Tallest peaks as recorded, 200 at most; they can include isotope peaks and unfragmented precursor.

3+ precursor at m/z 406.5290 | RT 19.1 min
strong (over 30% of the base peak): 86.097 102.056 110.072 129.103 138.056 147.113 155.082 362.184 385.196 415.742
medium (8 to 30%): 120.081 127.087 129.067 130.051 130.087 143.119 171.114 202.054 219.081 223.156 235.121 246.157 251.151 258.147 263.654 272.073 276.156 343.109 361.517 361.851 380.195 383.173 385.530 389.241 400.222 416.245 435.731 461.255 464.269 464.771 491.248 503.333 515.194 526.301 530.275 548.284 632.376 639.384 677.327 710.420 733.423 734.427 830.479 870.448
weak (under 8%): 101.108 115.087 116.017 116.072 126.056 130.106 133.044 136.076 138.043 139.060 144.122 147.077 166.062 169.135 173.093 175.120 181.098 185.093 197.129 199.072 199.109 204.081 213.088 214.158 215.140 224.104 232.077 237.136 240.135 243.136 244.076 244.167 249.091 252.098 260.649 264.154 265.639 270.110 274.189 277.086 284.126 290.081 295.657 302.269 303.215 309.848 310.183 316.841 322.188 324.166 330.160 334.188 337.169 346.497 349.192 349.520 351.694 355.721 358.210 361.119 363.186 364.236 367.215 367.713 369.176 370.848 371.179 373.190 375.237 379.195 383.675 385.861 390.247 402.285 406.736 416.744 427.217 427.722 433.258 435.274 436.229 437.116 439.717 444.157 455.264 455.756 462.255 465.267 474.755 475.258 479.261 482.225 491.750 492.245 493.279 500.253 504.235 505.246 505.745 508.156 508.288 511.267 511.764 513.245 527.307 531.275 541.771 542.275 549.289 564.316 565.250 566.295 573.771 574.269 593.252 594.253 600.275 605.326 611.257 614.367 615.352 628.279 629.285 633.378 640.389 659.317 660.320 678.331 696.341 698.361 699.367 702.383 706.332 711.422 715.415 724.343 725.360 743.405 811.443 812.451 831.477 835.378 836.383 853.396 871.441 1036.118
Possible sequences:
#1 AM[Oxidation]EC[Carbamidomethyl]ALHLEK: 0.99
Chemical formula: C50H84N14O17S2; Monoisotopic mass: 1216.5580 Da; Mass error: +5.9 ppm; Explained intensity: 39%; Bond coverage: 9 of 9; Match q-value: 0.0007; Measured neutral mass: 1216.565 Da; Order not fixed by the main ion series: none
Fragment ions:
y1 147.113
y2 276.156
y3 389.241
y4 526.301
y4 2+ 263.654
y5 639.384
y6 710.420
y7 870.448
y7 2+ 435.731
y8 2+ 500.253
y9 2+ 573.771
b2 219.081
b4 508.156
y1-H2O 129.103
y1-NH3 130.087
y2-H2O 258.147
y4-H2O 508.288
y7-NH3 2+ 427.217
y8-H2O 2+ 491.248
y9-CH4SO 2+ 541.771
b2-CH4SO 155.082
b3-CH4SO 284.126
b4-CH4SO 444.157
b5-CH4SO 515.194
b6-CH4SO 628.279
precursor-CH4SO 3+ 385.196
internal ALH 322.188
internal EC[Carbamidomethyl]A-H2O 343.109
internal EC[Carbamidomethyl]A 361.119
internal LHL 364.236
internal ALHL 435.274
internal M[Oxidation]EC[Carbamidomethyl] 437.116
internal LHLE 493.279
immonium L/I 86.097
immonium K 101.108
immonium E 102.056
immonium H 110.072
immonium C(cam) 133.044
y1-H2O isotope 130.106
y4 2+ isotope 264.154
precursor-CH4SO 3+ isotope 385.530
precursor-CH4SO 3+ 2nd isotope 385.861
y3 isotope 390.247
y7-NH3 2+ isotope 427.722
y7 2+ isotope 436.229
y8-H2O 2+ isotope 491.750
y4 isotope 527.307
y9-CH4SO 2+ isotope 542.275
y9 2+ isotope 574.269
b6-CH4SO isotope 629.285
y5 isotope 640.389
y6 isotope 711.422
Apparently also in the isolation window: EIHVSEPPTETVRK (4+), giving b2 243.136, y2 303.215, b3 380.195, y3 402.285, b4 479.261, y4 503.333, b5 566.295, y5 632.376, y6 733.423, y7 830.479

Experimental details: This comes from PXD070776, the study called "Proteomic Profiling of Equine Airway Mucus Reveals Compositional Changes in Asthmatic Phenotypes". Origin (species): Equus caballus. Experimental condition: material: airway mucus from bronchoalveolar lavage fluid; extract: Alcian Blue precipitated mucus pellet, FASP tryptic digest. Cleaved with trypsin. Instrument = Q Exactive HF; fragmentation = HCD.